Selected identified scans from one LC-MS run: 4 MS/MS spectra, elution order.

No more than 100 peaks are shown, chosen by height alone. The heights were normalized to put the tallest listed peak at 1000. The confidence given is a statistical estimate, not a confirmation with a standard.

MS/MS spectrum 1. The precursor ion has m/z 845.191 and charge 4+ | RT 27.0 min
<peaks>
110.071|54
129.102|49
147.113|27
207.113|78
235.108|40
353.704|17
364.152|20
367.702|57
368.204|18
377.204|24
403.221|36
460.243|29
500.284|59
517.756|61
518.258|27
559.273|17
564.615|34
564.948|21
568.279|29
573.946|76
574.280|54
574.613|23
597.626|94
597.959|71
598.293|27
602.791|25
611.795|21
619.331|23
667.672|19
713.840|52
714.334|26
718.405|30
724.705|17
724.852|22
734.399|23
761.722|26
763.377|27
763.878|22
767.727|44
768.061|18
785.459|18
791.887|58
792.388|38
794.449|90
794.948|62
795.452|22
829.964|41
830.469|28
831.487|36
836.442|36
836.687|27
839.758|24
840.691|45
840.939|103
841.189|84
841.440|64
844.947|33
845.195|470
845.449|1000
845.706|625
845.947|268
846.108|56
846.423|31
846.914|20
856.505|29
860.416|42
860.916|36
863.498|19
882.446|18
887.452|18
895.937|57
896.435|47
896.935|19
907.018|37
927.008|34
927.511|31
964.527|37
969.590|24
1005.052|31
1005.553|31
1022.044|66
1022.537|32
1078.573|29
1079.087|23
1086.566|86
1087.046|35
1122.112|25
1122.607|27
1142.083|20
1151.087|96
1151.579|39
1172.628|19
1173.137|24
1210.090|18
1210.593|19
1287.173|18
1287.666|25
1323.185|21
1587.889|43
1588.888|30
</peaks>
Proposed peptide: RTEIPHANDTSFGVGHAPLSTTEKIVLETEK (near certain)
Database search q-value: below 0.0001
Observed mass: 3376.735 Da
Ions assigned: y1 147.11, y3 377.20, y5 619.33, y6 718.41, y7 831.49, y14 1587.89, y14^2 794.45, y15^2 829.96, y17^2 927.01, y19^2 1005.05, y21^2 1122.11, y22^2 1172.63, y24^2 1287.17, b4 500.28, b6 734.40, b6^2 367.70, b7^2 403.22, b8^2 460.24, b9^2 517.76, b10^2 568.28, b11^2 611.80, b13^2 713.84, b14^2 763.38, b15^2 791.89, b16^2 860.42, b16^3 573.95, b17^2 895.94, b17^3 597.63, b19^3 667.67, b23^2 1210.09, b25^3 887.45, y1-18 129.10, b10-18^2 559.27, b11-18^2 602.79, p-18^4 840.69, p-17^4 840.94, p^4 845.20, SF-28 internal 207.11, SF internal 235.11, H immonium 110.07, b6^2 M+1 368.20, b9^2 M+1 518.26, b16^3 M+1 574.28, b16^3 M+2 574.61, b17^3 M+1 597.96, b17^3 M+2 598.29, b14^2 M+1 763.88, b15^2 M+1 792.39, y14^2 M+1 794.95, y14^2 M+2 795.45, y15^2 M+1 830.47, p-17^4 M+1 841.19, p-17^4 M+2 841.44, p^4 M+1 845.45, p^4 M+2 845.71, b16^2 M+1 860.92, b17^2 M+1 896.44, b17^2 M+2 896.94, y17^2 M+1 927.51, y19^2 M+1 1005.55, y21^2 M+1 1122.61, y22^2 M+1 1173.14, b23^2 M+1 1210.59, y24^2 M+1 1287.67, y14 M+1 1588.89

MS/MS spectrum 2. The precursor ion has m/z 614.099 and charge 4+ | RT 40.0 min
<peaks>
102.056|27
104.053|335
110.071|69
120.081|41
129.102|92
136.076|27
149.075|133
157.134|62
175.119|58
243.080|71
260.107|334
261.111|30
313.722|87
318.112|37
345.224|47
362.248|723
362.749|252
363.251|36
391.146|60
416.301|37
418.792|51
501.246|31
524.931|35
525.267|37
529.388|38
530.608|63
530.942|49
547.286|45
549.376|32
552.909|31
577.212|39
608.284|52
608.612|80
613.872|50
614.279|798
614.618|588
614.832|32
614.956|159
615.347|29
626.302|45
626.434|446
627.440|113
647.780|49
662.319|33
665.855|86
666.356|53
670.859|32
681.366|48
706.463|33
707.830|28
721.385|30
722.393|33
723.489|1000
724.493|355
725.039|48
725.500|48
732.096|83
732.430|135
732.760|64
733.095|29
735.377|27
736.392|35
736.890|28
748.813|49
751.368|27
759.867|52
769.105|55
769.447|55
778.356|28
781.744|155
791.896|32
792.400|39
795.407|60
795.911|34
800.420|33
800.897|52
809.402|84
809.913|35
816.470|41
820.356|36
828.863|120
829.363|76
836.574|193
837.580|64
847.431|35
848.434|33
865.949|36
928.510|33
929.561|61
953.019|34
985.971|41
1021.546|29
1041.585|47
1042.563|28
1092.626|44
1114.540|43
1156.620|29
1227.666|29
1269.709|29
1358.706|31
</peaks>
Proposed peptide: MQMADLEKKLENSVLPPLLKR (near certain)
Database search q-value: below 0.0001
Observed mass: 2452.367 Da
Ions assigned: y1 175.12, y3 416.30, y4 529.39, y5 626.43, y5^2 313.72, y6 723.49, y6^2 362.25, y7 836.57, y7^2 418.79, y19^3 732.10, b2 260.11, b3 391.15, b5 577.21, b13^2 759.87, b14^2 809.40, b15^2 865.95, y6-17 706.46, b2-17 243.08, b12-17^2 707.83, b13-17^2 751.37, b14-17^2 800.90, MAD internal 318.11, PPLLK internal 549.38, E immonium 102.06, M immonium 104.05, b2 M+1 261.11, y6^2 M+1 362.75, y6^2 M+2 363.25, y5 M+1 627.44, y6 M+1 724.49, y6 M+2 725.50, y19^3 M+1 732.43, y19^3 M+2 732.76, y19^3 M+3 733.10, y7 M+1 837.58

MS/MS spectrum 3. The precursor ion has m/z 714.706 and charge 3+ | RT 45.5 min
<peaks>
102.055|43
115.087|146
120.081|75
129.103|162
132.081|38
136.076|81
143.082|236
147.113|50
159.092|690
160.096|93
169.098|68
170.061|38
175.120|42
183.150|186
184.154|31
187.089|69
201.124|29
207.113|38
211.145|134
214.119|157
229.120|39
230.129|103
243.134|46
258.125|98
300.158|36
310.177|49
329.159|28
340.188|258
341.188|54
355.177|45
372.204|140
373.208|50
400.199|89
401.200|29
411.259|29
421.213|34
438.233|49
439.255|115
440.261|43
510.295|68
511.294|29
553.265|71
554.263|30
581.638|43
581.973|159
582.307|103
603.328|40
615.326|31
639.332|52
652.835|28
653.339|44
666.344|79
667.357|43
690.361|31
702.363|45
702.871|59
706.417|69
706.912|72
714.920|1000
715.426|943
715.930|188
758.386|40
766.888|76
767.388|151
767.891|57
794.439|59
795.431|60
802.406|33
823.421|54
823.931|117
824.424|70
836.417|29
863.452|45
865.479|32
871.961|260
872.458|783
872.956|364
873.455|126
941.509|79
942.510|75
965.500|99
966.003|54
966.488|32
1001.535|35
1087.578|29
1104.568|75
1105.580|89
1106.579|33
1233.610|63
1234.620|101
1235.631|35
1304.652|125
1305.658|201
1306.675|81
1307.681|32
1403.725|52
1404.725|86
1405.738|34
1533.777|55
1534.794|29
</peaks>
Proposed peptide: AAAWPLEVAEYFKIDQYK (near certain)
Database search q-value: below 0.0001
Observed mass: 2141.096 Da
Ions assigned: y1 147.11, y2 310.18, y3 438.23, y4 553.27, y5 666.34, y6 794.44, y7 941.51, y8 1104.57, y9 1233.61, y10 1304.65, y10^2 652.84, y11 1403.73, y11^2 702.36, y12^2 766.89, y13^2 823.42, y14^2 871.96, b2 143.08, b3 214.12, b4 400.20, b14^2 795.43, y1-18 129.10, y3-17 421.21, y12-17^2 758.39, y14-17^2 863.45, a2 115.09, a4 372.20, EVA internal 300.16, AAW internal 329.16, PLE internal 340.19, AWP internal 355.18, PLEV internal 439.26, PLEVA internal 510.30, PLEVAE internal 639.33, E immonium 102.06, F immonium 120.08, Y immonium 136.08, W immonium 159.09, W immonium M+1 160.10, a4 M+1 373.21, b4 M+1 401.20, PLEV internal M+1 440.26, PLEVA internal M+1 511.29, y4 M+1 554.26, y10^2 M+1 653.34, y11^2 M+1 702.87, y7 M+1 942.51, y8 M+1 1105.58, y8 M+2 1106.58, y11 M+1 1404.73, y11 M+2 1405.74

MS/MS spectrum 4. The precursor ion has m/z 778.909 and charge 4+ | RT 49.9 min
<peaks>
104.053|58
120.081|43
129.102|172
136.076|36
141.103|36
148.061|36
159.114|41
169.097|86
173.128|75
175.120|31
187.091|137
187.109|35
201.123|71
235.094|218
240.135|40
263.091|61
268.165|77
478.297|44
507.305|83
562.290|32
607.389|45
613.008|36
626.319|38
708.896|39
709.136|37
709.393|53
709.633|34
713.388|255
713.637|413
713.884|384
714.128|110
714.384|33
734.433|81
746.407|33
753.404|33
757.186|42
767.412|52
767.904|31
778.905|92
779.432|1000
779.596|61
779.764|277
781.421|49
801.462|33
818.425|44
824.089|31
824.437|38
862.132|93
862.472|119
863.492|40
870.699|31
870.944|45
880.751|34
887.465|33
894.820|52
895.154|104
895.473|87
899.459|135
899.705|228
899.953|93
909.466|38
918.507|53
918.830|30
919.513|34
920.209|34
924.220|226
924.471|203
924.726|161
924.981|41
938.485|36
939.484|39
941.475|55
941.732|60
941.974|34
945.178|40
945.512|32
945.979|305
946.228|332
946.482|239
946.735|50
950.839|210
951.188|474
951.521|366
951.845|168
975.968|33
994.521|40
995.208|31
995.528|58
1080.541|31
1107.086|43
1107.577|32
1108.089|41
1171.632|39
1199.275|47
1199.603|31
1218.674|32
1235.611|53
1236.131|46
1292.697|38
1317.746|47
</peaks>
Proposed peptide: MMPAVIEKDFDSFGKVVNELQNLGFKR (near certain)
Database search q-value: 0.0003
Observed mass: 3111.607 Da
Ions assigned: y1 175.12, y4 507.31, y6 734.43, y10 1218.67, y11 1317.75, y12^2 708.90, y14^2 801.46, y16^2 918.51, y19^2 1107.09, y21^3 824.09, y23^3 894.82, y25^3 950.84, y25^4 713.39, y26^3 994.52, b2 263.09, b17-17^2 939.48, a2 235.09, p^4 778.91, M immonium 104.05, F immonium 120.08, y12^2 M+1 709.39, y25^4 M+1 713.64, y25^4 M+2 713.88, y23^3 M+1 895.15

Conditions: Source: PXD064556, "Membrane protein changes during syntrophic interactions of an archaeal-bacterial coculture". Species in the dataset: Nitratidesulfovibrio vulgaris str. Hildenborough and Methanococcus maripaludis S2. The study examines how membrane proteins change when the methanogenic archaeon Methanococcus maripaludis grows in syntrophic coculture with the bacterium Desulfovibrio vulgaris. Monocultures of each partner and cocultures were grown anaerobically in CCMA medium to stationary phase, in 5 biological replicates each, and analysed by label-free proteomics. Experimental condition: treatment: monoculture; material: whole cells; medium: CCMA medium, anaerobic, 37 °C; time: stationary phase. The sample was digested using trypsin. MS instrument: Orbitrap Exploris 480 | fragmentation: HCD.